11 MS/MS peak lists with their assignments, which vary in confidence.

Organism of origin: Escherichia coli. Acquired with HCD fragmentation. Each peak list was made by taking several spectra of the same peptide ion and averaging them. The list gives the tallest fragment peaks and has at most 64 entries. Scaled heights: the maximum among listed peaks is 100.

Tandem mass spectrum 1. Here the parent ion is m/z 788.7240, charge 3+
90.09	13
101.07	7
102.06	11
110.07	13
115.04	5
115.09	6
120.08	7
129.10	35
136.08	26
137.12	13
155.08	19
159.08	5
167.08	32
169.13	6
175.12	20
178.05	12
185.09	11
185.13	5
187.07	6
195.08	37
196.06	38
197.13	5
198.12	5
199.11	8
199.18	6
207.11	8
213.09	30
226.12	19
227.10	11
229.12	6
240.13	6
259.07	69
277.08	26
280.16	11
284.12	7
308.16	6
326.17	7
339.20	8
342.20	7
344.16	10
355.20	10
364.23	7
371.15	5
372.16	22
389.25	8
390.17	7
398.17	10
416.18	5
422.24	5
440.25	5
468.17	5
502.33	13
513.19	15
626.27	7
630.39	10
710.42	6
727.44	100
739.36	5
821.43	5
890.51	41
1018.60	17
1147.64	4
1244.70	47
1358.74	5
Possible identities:
* EM[Oxidation]LLDAM[Carbamidomethyl]ENPEKYPQLTIR (medium)
* EM[Oxidation]LLD[Carbamidomethyl]AMENPEKYPQLTIR (very low)
* EM[Oxidation]LLDAME[Carbamidomethyl]NPEKYPQLTIR (very low)
Species: Escherichia coli
Ion assignments, assuming the first: 101.07 -> imm. Q; 102.06 -> a1; 136.08 -> imm. Y; 159.08 -> internal-DA-CO; 175.12 -> y1; 187.07 -> internal-DA; 198.12 -> internal-PQ-CO; 199.11 -> internal-PE-CO; 213.09 -> b2-CH4SO; 226.12 -> internal-PQ; 227.10 -> internal-PE; 229.12 -> internal-LD; 259.07 -> b2-H2O; 277.08 -> b2; 326.17 -> b3-CH4SO; 339.20 -> internal-PQL; 342.20 -> internal-LLD; 355.20 -> internal-PEK; 364.23 -> y6²⁺; 372.16 -> b3-H2O; 389.25 -> y3; 390.17 -> b3; 440.25 -> internal-PQLT; 502.33 -> y4; 630.39 -> y5; 710.42 -> y6-NH3; 727.44 -> y6; 890.51 -> y7; 1018.60 -> y8; 1147.64 -> y9; 1244.70 -> y10; 1358.74 -> y11

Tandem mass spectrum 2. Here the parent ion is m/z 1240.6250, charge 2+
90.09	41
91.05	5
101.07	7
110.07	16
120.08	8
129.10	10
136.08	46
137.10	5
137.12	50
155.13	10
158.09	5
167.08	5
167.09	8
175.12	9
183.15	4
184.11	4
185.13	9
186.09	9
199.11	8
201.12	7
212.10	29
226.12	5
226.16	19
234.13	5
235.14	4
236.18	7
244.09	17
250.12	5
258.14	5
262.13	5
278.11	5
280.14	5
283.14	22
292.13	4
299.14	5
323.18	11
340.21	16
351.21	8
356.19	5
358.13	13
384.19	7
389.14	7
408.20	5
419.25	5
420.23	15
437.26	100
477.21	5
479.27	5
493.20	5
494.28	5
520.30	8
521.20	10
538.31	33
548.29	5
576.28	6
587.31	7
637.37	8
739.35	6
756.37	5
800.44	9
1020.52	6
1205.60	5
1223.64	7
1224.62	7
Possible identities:
* VK[Label:13C(6)15N(2)]DQNYYSVAVNAGYYVTPNAK[Label:13C(6)15N(2)] (high)
PTMs: a heavy SILAC label on K2 and a heavy SILAC label on K22
Intensity explained: 73%
Species: Escherichia coli
Ion assignments: 101.07 -> imm. Q; 136.08 -> imm. Y; 137.12 -> y1-H2O; 155.13 -> y1; 158.09 -> internal-NA-CO; 184.11 -> internal-PN-CO; 186.09 -> internal-NA; 199.11 -> internal-TP; 201.12 -> internal-VT; 212.10 -> internal-PN; 226.16 -> y2; 236.18 -> b2; 244.09 -> internal-DQ; 250.12 -> internal-NY-CO; 258.14 -> internal-SVA; 278.11 -> internal-NY; 283.14 -> internal-PNA; 292.13 -> internal-AGY; 323.18 -> y3-NH3; 340.21 -> y3; 351.21 -> b3; 356.19 -> internal-AVNA; 358.13 -> internal-DQN; 384.19 -> internal-TPNA; 419.25 -> y4-H2O; 420.23 -> y4-NH3; 437.26 -> y4; 479.27 -> b4; 520.30 -> y5-H2O; 521.20 -> internal-DQNY; 538.31 -> y5; 576.28 -> b5-NH3; 637.37 -> y6; 739.35 -> b6-NH3; 756.37 -> b6; 800.44 -> y7; 1020.52 -> y9; 1205.60 -> y11

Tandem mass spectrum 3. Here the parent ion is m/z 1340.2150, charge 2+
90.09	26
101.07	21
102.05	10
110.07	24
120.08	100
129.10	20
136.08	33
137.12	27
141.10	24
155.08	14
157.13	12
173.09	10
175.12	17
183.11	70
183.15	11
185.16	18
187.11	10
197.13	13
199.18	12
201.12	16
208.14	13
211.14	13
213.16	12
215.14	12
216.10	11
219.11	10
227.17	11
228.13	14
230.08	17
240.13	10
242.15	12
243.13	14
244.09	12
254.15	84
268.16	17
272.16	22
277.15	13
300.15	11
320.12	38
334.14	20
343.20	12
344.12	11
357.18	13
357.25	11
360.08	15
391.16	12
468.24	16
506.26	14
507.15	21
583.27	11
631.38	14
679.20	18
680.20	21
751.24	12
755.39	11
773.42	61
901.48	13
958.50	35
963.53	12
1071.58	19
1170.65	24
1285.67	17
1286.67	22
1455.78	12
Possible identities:
* VTALPAIADDSGLAVDVLGGAPGIYSAR[Label:13C(6)15N(4)] (fairly high)
PTMs: a heavy SILAC label on R28
Intensity explained: 42%
Species: Escherichia coli
Ion assignments: 136.08 -> imm. Y; 183.11 -> b2-H2O; 201.12 -> b2; 228.13 -> internal-LGG; 242.15 -> internal-GLA; 254.15 -> b3-H2O; 268.16 -> internal-PGI; 272.16 -> b3; 300.15 -> internal-IAD; 343.20 -> y3; 468.24 -> internal-PAIAD; 506.26 -> y4; 583.27 -> internal-PAIADD; 773.42 -> y7; 901.48 -> y9; 958.50 -> y10; 1071.58 -> y11; 1170.65 -> y12; 1285.67 -> y13; 1286.67 -> y13 13C; 1455.78 -> y15

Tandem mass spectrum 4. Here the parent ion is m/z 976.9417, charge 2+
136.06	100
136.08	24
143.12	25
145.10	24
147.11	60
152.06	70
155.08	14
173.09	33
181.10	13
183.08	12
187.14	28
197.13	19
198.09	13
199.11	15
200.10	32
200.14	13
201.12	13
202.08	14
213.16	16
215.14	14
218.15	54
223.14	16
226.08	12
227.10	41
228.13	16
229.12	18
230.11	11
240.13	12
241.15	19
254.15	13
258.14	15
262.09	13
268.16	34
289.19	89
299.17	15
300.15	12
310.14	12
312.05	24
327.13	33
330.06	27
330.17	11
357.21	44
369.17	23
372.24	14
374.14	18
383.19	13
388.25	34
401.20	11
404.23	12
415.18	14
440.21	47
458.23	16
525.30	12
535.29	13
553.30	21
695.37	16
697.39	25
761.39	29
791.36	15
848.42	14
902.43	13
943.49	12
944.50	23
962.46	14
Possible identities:
* ATIDGLENMN[Methylthio]SPEM[Oxidation]VAAK (high)
PTMs: methylthio (MMTS) blocking on N10 and oxidation on M14
Intensity explained: 41%
Species: Escherichia coli
Ion assignments: 145.10 -> a2; 147.11 -> y1; 155.08 -> b2-H2O; 173.09 -> b2; 200.14 -> y2-H2O; 201.12 -> y2-NH3; 218.15 -> y2; 268.16 -> b3-H2O; 289.19 -> y3; 300.15 -> internal-GLE; 330.17 -> internal-TID; 374.14 -> internal-PEM[Oxidation]; 383.19 -> b4-H2O; 388.25 -> y4; 401.20 -> b4; 415.18 -> internal-DGLE; 440.21 -> b5-H2O; 458.23 -> b5; 535.29 -> y5; 553.30 -> b6-H2O; 697.39 -> y7-CH4SO; 761.39 -> y7; 848.42 -> y8

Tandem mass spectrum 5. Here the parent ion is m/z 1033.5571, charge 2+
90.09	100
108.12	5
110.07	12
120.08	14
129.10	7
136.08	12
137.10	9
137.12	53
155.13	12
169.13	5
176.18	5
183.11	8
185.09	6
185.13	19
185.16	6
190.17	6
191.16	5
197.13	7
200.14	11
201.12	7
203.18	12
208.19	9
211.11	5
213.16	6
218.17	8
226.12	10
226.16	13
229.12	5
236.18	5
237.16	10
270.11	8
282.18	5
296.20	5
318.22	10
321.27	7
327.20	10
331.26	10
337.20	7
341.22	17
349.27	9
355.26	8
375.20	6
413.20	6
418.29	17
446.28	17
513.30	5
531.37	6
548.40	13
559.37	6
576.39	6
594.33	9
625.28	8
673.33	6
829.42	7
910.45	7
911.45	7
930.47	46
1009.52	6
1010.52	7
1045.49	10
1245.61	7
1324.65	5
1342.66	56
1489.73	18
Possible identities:
* K[Label:13C(6)15N(2)]VLNIFPSIDTGVC[Carboxymethyl]AASVR[Label:13C(6)15N(4)] (fairly high)
PTMs: a heavy SILAC label on K1, carboxymethylation on C14 and a heavy SILAC label on R19
Intensity explained: 17%
Species: Escherichia coli
Ion assignments: 120.08 -> imm. F; 185.13 -> y1; 208.19 -> a2; 218.17 -> b2-H2O; 236.18 -> b2; 321.27 -> a3; 331.26 -> b3-H2O; 349.27 -> b3; 446.28 -> b4-NH3; 513.30 -> y5; 548.40 -> a5; 559.37 -> b5-NH3; 576.39 -> b5

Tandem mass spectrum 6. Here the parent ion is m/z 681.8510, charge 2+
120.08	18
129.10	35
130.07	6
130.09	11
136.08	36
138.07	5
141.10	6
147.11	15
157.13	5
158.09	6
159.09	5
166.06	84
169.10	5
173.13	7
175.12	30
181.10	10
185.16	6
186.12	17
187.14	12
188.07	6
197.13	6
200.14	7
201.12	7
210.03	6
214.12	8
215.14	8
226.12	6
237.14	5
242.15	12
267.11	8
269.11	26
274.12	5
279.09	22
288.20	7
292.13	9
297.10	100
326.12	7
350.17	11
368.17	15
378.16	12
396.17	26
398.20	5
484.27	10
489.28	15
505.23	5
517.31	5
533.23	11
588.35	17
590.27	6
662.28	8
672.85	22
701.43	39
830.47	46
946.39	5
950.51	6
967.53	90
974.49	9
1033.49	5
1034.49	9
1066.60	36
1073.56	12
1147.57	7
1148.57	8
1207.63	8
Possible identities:
* [Formyl]-HMVHELVSNLR (high)
PTMs: formylation on the N-terminus
Intensity explained: 64%
Species: Escherichia coli
Ion assignments: 138.07 -> a1; 158.09 -> y1-NH3; 166.06 -> b1; 175.12 -> y1; 237.14 -> internal-VH; 267.11 -> internal-HE; 269.11 -> a2; 279.09 -> b2-H2O; 288.20 -> y2; 297.10 -> b2; 368.17 -> a3; 378.16 -> b3-H2O; 396.17 -> b3; 484.27 -> y8²⁺; 489.28 -> y4; 505.23 -> a4; 533.23 -> b4; 588.35 -> y5; 662.28 -> b5; 672.85 -> precursor-H2O²⁺; 701.43 -> y6; 830.47 -> y7; 950.51 -> y8-NH3; 967.53 -> y8; 1066.60 -> y9

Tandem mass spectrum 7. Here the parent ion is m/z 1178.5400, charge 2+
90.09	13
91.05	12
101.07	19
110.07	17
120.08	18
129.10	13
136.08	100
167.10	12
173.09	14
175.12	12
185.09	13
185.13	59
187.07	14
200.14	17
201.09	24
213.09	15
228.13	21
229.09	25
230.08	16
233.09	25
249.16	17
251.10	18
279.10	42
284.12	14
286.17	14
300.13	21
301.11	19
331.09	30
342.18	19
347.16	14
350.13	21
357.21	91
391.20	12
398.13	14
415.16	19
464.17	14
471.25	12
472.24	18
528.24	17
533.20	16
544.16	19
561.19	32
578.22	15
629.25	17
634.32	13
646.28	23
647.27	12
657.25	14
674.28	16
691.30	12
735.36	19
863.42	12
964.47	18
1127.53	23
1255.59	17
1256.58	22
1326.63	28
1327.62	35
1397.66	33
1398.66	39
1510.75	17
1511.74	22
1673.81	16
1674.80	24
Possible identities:
* YDANNIYLAAQ[Deamidated]YTQ[Deamidated]TYNATR (very low)
* YDANNIYLAAQ[Deamidated]YTQTYN[Deamidated]ATR (very low)
* YDANNIYLAAQYTQ[Deamidated]TYN[Deamidated]ATR (very low)
Ion assignments, assuming the first: 136.08 -> imm. Y; 175.12 -> y1; 251.10 -> a2; 279.10 -> b2; 300.13 -> internal-ANN; 301.11 -> internal-DAN; 342.18 -> internal-NNI; 350.13 -> b3; 391.20 -> internal-NIY; 415.16 -> internal-DANN; 464.17 -> b4; 561.19 -> b5-NH3; 578.22 -> b5; 674.28 -> b6-NH3; 691.30 -> b6

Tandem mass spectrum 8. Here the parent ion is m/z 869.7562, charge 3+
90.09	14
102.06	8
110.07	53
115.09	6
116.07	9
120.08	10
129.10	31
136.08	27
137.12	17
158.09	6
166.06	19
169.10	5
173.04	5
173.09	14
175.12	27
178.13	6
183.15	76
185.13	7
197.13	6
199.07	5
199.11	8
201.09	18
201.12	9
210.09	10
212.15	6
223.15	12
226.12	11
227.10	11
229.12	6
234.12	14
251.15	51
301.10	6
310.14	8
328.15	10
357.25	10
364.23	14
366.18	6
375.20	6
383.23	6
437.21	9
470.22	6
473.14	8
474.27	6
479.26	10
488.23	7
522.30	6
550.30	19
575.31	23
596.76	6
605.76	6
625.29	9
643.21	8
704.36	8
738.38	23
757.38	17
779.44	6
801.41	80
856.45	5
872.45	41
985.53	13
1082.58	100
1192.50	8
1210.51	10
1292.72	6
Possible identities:
* IHLDASMSC[GG]AGDPIPLAPETVAER (high)
PTMs: a diglycine remnant of ubiquitin on C9
Intensity explained: 59%
Species: Escherichia coli
Ion assignments: 102.06 -> imm. E; 110.07 -> imm. H; 158.09 -> y1-NH3; 169.10 -> internal-AP; 173.09 -> internal-AE-CO; 175.12 -> y1; 185.13 -> internal-LA; 199.11 -> internal-PE-CO; 201.09 -> internal-AE; 201.12 -> internal-TV; 223.15 -> a2; 227.10 -> internal-PE; 229.12 -> internal-LD; 251.15 -> b2; 310.14 -> internal-PET-H2O; 328.15 -> internal-PET; 364.23 -> b3; 366.18 -> internal-HLD; 375.20 -> y3; 437.21 -> internal-HLDA; 474.27 -> y4; 479.26 -> b4; 522.30 -> a5; 550.30 -> b5; 575.31 -> y5; 704.36 -> y6; 801.41 -> y7; 872.45 -> y8; 985.53 -> y9; 1082.58 -> y10; 1292.72 -> y12

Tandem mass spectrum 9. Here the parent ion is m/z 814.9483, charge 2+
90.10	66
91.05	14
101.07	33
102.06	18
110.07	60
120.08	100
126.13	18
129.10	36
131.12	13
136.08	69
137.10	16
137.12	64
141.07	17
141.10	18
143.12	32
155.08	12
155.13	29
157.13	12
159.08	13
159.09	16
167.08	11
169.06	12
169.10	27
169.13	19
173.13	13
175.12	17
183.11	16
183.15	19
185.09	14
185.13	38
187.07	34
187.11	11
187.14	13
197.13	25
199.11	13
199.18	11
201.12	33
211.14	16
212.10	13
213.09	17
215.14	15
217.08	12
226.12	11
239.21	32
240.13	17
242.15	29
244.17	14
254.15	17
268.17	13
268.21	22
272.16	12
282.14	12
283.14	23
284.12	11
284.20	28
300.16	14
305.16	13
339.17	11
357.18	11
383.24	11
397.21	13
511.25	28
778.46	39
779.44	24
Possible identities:
* IQGIGAGFIPAN[Deamidated]LDLK[Deamidated] (very low)
* IQ[Deamidated]GIGAGFIPANLDLK[Deamidated] (very low)
Ion assignments, assuming the first: 101.07 -> imm. Q; 120.08 -> imm. F; 242.15 -> b2; 282.14 -> b3-NH3

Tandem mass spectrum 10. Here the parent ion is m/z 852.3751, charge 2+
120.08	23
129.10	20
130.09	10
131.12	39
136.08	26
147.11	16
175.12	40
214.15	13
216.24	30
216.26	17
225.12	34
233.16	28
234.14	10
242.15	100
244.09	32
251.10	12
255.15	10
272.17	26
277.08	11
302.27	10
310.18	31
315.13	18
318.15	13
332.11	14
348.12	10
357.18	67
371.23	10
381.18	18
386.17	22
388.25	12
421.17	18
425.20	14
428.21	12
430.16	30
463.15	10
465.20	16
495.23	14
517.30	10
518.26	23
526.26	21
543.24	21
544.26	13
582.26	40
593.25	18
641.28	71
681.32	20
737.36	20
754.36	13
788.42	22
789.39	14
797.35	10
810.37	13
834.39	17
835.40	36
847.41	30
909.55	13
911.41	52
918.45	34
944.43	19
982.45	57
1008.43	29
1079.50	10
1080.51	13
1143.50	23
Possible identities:
* IQDADY[Oxidation]ATEVSNMS[Oxidation]K (high)
PTMs: oxidation on Y6 and oxidation on S14
Intensity explained: 40%
Species: Escherichia coli
Ion assignments: 129.10 -> y1-H2O; 130.09 -> y1-NH3; 136.08 -> imm. Y; 147.11 -> y1; 214.15 -> a2; 225.12 -> b2-NH3; 242.15 -> b2; 315.13 -> internal-QDA; 357.18 -> b3; 381.18 -> y3; 428.21 -> b4; 430.16 -> internal-QDAD; 495.23 -> y4; 543.24 -> b5; 582.26 -> y5; 681.32 -> y6; 810.37 -> y7; 911.41 -> y8; 982.45 -> y9; 1143.50 -> y10-H2O

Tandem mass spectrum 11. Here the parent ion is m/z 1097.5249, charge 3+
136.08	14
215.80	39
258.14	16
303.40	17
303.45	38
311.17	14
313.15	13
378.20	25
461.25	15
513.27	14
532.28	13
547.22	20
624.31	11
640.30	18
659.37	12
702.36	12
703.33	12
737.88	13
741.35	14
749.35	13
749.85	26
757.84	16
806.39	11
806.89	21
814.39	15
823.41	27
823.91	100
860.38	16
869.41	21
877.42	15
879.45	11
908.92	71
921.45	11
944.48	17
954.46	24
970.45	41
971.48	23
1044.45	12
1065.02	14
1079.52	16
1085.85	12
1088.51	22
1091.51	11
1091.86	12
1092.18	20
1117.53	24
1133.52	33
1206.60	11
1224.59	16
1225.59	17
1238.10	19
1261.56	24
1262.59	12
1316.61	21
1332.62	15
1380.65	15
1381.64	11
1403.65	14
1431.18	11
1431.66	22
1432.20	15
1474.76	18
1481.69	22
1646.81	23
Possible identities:
* AETYTGGLKYDANNIYLAAQYTQTY[Oxidation]NATR (fairly high)
PTMs: oxidation on Y25
Intensity explained: 30%
Species: Escherichia coli
Ion assignments: 136.08 -> imm. Y; 461.25 -> y4; 640.30 -> y5; 741.35 -> y6; 749.85 -> b14²⁺; 806.39 -> b15²⁺; 806.89 -> b15²⁺ 13C; 869.41 -> y7; 921.45 -> b9; 944.48 -> b17²⁺; 970.45 -> y8; 971.48 -> b18-NH3²⁺; 1079.52 -> b20²⁺; 1091.51 -> precursor-H2O³⁺; 1091.86 -> precursor-NH3³⁺; 1133.52 -> y9; 1261.56 -> y10; 1332.62 -> y11; 1403.65 -> y12; 1481.69 -> b14-NH3